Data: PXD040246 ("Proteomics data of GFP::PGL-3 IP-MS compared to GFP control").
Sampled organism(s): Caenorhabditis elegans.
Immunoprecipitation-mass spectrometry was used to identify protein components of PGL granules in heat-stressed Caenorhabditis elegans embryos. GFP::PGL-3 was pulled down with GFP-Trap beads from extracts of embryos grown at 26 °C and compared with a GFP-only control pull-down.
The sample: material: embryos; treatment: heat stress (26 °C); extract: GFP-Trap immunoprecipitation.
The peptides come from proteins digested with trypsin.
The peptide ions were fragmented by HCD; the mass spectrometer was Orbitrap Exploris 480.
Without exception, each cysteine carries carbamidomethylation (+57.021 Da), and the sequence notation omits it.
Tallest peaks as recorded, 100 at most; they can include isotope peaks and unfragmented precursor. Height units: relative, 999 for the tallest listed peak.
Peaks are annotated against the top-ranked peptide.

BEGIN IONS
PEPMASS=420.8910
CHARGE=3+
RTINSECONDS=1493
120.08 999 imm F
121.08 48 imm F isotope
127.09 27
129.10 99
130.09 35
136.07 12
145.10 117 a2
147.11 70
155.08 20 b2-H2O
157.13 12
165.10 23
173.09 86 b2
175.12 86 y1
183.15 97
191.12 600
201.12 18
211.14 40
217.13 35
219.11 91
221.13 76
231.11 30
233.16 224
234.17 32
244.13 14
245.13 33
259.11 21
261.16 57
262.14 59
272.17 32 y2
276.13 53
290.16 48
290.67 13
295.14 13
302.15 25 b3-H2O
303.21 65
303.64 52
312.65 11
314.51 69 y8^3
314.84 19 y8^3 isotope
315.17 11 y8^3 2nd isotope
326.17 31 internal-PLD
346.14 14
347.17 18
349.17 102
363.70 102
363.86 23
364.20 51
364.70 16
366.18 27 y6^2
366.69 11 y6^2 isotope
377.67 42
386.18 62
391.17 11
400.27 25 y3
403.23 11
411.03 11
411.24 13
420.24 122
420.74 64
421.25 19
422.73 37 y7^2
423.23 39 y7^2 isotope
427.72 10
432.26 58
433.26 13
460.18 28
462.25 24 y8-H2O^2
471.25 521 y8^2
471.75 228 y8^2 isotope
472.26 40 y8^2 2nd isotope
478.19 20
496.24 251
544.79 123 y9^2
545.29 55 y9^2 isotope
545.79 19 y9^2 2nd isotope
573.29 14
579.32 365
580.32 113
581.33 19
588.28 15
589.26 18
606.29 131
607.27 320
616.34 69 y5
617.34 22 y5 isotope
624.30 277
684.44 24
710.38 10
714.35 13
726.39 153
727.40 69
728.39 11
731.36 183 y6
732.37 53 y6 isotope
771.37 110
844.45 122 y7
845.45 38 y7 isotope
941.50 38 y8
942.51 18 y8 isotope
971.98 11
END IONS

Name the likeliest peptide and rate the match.
- ATFPLDSEKPR (0.99)